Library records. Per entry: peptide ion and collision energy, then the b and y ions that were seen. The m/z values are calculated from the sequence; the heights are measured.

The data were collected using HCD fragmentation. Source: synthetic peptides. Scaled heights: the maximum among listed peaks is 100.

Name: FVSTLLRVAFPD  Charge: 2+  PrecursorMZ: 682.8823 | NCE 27
231.098=100[y2] 1134.667=53[b10] 1118.620=32[y10] 987.599=25[b9]
378.166=22[y3] 247.144=16[b2] 817.457=15[y7] 930.541=6[y8]
1031.588=5[y9] 704.373=5[y6] 548.308=4[b5] 916.561=3[b8]
334.176=3[b3] 458.784=2[b8++] 494.303=2[b9++] 409.250=1[b7++]
567.837=1[b10++] 435.224=1[b4] 1217.689=1[y11] 616.364=1[b11++]
134.045=1[y1] 559.814=1[y10++] 516.298=1[y9++]

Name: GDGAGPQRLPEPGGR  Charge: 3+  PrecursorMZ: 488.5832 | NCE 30
582.318=100[y11++] 553.807=46[y10++] 386.215=39[y4] 617.836=29[y12++]
646.347=27[y13++] 612.310=23[y6] 173.056=14[b2] 230.077=9[b3]
193.611=8[y4++] 301.114=6[b4] 370.178=6[b8++] 306.659=6[y6++]
441.251=6[y8++] 515.257=4[y5] 426.720=4[b9++] 539.767=4[b11++]
505.281=3[y9++] 358.136=3[b5] 852.432=3[b9] 475.246=2[b10++]
175.119=2[y1] 289.162=2[y3] 739.348=2[b8] 725.394=1[y7]
1078.528=1[b11] 703.860=1[y14++] 588.294=1[b12++] 363.201=1[y7++]

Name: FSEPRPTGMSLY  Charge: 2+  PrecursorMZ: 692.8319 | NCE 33
1090.499=100[b10] 182.081=80[y1] 1021.514=60[y9] 1003.467=34[b9]
295.165=25[y2] 1203.583=17[b11] 235.108=16[b2] 872.426=16[b8]
617.304=9[b5] 545.753=8[b10++] 1237.588=7[y11] 815.405=7[b7]
502.237=7[b9++] 1150.556=7[y10]

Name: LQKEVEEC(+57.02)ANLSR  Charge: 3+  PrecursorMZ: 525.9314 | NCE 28
489.278=100[y4] 560.315=98[y5] 667.822=94[y11++] 720.346=66[y6]
375.235=35[y3] 262.151=34[y2] 242.150=33[b2] 731.851=30[y12++]
849.388=26[y7] 360.677=23[y6++] 727.398=16[b6] 856.441=15[b7]
428.724=15[b7++] 598.356=14[b5] 508.740=13[b8++] 499.287=11[b4]
364.203=10[b6++] 175.119=8[y1] 978.431=7[y8] 1077.499=6[y9]
1206.542=5[y10] 601.280=4[b10++] 544.258=4[b9++] 425.198=4[y7++]
1016.472=3[b8] 245.143=3[y4++] 1087.509=3[b9] 280.661=3[y5++]
370.245=2[b3] 657.822=2[b11++] 299.682=2[b5++] 1201.552=1[b10]
603.775=1[y10++] 539.253=1[y9++]

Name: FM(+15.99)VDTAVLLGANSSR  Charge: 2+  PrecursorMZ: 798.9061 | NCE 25
591.284=100[y6] 817.453=78[y8] 1302.701=66[y13] 295.111=61[b2]
704.369=60[y7] 916.521=52[y9] 1203.633=44[y12] 987.558=34[y10]
1088.606=25[y11] 780.360=22[b7] 394.180=21[b3] 681.291=19[b6]
509.206=18[b4] 893.444=18[b8] 534.263=13[y5] 463.226=12[y4]
1006.528=12[b9] 610.254=8[b5] 349.183=4[y3] 1063.549=3[b10]
262.151=3[y2] 175.119=3[y1] 1134.586=2[b11] 725.372=2[y14++]
1335.661=1[b13] 1248.629=1[b12] 651.854=1[y13++]

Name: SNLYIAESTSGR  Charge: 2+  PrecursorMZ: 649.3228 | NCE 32
202.082=100[b2] 707.332=87[y7] 820.416=76[y8] 315.166=62[b3]
983.479=47[y9] 636.295=25[y6] 507.252=22[y5] 478.230=12[b4]
1096.563=10[y10] 420.220=5[y4] 175.119=5[y1] 319.172=4[y3]
232.140=3[y2] 591.314=2[b5] 791.393=1[b7] 410.712=1[y8++]
662.351=1[b6] 878.425=1[b8]

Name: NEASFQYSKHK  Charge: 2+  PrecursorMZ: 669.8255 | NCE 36
244.093=100[b2] 284.172=45[y2] 1024.521=44[y8] 315.130=41[b3]
1095.558=39[y9] 662.362=35[y5] 147.113=27[y1] 499.299=25[y4]
937.489=22[y7] 790.421=15[y6] 412.267=12[y3] 402.162=10[b4]
469.248=8[y7++] 548.283=7[y9++] 512.764=3[y8++] 612.804=2[y10++]

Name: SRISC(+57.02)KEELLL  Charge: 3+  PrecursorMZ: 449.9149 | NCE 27
132.102=100[y1] 552.279=67[b9++] 608.821=41[b10++] 495.737=24[b8++]
604.287=13[b5] 357.224=12[b3] 431.216=10[b7++] 861.425=8[b7]
245.186=7[y2] 990.467=6[b8] 244.140=6[b2] 732.382=6[b6]
444.257=5[b4]

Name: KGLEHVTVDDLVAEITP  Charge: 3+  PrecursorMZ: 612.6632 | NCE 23
753.894=100[b14++] 116.071=69[y1] 860.959=64[b16++] 810.436=40[b15++]
689.372=25[b13++] 217.118=22[y2] 653.854=20[b12++] 604.320=12[b11++]

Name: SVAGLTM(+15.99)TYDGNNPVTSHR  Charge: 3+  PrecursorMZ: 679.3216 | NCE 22
925.429=100[y17++] 889.910=40[y16++] 804.857=35[y14++] 187.108=24[b2]
754.333=8[y13++] 258.145=8[b3] 861.399=7[y15++] 348.693=4[y6++]
315.166=4[b4] 680.816=4[y12++] 428.250=4[b5] 696.379=4[y6]
630.292=3[y11++] 500.258=2[y4] 981.486=1[y9] 491.247=1[y9++]
1055.471=1[b10] 548.760=1[y10++] 399.210=1[y3] 175.119=1[y1]

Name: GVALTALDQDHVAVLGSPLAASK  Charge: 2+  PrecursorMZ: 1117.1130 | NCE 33
586.356=100[y6] 228.134=91[b3] 730.409=55[y8] 1013.599=55[y11]
234.145=52[y2] 305.182=51[y3] 843.493=51[y9] 376.219=51[y4]
1390.733=41[b14] 1220.627=40[b12] 1291.664=37[b13] 1121.559=29[b11]
157.097=26[b2] 942.562=25[y10] 513.303=22[b6] 1249.726=21[y13]
147.113=20[y1] 673.388=19[y7] 1607.839=16[y16] 341.218=16[b4]
1647.870=16[b17] 442.266=16[b5] 1503.817=14[b15] 1112.667=14[y12]
1364.753=13[y14] 1492.812=13[y15] 626.387=11[b7] 1560.838=10[b16]
1791.960=9[y18] 1720.923=8[y17] 489.303=7[y5]

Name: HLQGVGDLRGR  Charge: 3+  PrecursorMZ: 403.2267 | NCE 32
251.166=100[y4++] 535.807=29[y10++] 479.265=28[y9++] 415.236=12[y8++]
232.140=6[y2] 501.326=5[y4] 707.347=4[b7] 436.230=4[b4]
673.374=3[y6] 175.119=3[y1] 379.209=2[b3] 829.464=2[y8]
386.725=2[y7++] 535.299=1[b5] 337.191=1[y6++] 308.680=1[y5++]
194.624=1[y3++] 517.281=1[b10++] 616.353=1[y5] 592.320=1[b6]
388.242=1[y3] 772.442=1[y7] 190.108=1[b3++] 488.770=1[b9++]

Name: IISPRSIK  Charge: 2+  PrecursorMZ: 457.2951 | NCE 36
687.415=100[y6] 800.499=34[y7] 600.383=22[y5] 227.175=10[b2]
147.113=7[y1] 344.211=5[y6++] 654.393=4[b6] 503.330=3[y4]
400.753=3[y7++] 300.695=2[y5++] 347.229=2[y3] 260.197=1[y2]
314.207=1[b3] 767.477=1[b7] 567.361=1[b5]